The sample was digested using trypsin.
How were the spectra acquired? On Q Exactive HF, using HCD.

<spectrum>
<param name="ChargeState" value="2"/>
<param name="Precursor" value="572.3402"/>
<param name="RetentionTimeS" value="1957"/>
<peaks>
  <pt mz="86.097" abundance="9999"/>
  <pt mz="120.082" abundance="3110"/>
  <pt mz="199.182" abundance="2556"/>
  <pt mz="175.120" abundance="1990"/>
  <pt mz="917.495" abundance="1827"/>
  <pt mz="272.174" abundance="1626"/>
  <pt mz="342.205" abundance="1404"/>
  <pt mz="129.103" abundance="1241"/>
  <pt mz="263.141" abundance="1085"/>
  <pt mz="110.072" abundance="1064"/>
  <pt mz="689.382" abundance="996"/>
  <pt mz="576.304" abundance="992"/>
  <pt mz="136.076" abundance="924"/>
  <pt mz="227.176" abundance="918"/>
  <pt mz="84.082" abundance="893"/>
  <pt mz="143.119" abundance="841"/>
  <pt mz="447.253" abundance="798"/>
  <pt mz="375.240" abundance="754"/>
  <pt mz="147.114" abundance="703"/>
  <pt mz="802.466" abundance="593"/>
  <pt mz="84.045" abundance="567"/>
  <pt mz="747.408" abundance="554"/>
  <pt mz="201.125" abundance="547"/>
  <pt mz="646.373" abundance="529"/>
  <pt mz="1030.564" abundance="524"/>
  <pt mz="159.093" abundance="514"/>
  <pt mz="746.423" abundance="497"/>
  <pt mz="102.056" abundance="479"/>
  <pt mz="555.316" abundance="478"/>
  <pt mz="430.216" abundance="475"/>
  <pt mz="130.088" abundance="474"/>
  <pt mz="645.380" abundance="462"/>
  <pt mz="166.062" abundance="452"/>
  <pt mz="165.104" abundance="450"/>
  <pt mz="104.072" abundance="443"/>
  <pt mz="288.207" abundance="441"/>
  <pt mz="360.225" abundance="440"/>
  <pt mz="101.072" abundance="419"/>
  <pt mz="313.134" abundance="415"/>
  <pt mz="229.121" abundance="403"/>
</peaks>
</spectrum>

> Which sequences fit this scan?
LLDLLKGDEK (very strong)

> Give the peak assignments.
84.045: immonium E-H2O; 84.082: immonium K-NH3; 86.097: immonium L/I; 102.056: immonium E; 129.103: y1-H2O; 130.088: y1-NH3; 147.114: y1; 199.182: a2; 201.125: internal LD-CO; 227.176: b2; 229.121: internal LD; 342.205: b3; 576.304: y5; 689.382: y6; 802.466: y7; 917.495: y8; 1030.564: y9